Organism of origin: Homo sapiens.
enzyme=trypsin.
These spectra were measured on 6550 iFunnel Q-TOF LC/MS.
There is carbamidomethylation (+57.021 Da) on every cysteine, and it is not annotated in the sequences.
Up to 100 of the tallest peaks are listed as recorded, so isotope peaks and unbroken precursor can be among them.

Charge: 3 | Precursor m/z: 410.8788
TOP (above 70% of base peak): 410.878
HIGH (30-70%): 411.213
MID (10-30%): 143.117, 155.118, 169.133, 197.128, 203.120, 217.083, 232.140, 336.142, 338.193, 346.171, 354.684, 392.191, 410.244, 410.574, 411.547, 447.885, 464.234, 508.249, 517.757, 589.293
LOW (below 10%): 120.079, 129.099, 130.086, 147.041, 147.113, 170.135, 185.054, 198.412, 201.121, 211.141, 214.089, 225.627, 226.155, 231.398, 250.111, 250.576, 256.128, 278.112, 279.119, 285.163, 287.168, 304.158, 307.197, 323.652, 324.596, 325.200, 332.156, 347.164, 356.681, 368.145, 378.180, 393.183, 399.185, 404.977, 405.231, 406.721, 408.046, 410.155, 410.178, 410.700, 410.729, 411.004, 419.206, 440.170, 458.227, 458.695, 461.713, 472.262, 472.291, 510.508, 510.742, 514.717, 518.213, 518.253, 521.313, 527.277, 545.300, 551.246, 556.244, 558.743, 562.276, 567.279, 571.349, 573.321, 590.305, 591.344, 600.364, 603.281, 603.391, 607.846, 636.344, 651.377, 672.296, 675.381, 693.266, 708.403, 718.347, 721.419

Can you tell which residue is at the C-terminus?
It is arginine (R).

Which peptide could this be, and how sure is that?
- PVLLHDHDER (90%)

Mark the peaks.
304.158 (y2); 556.244 (y4); 336.142 (y5++); 517.757 (y8++); 567.279 (y9++); 197.128 (b2); 675.381 (b6); 338.193 (b6++); 406.721 (b7++); 464.234 (b8++); 169.133 (a2); 410.878 (precursor+++); 411.213 (precursor+++ 13C); 411.547 (precursor+++ 13C2)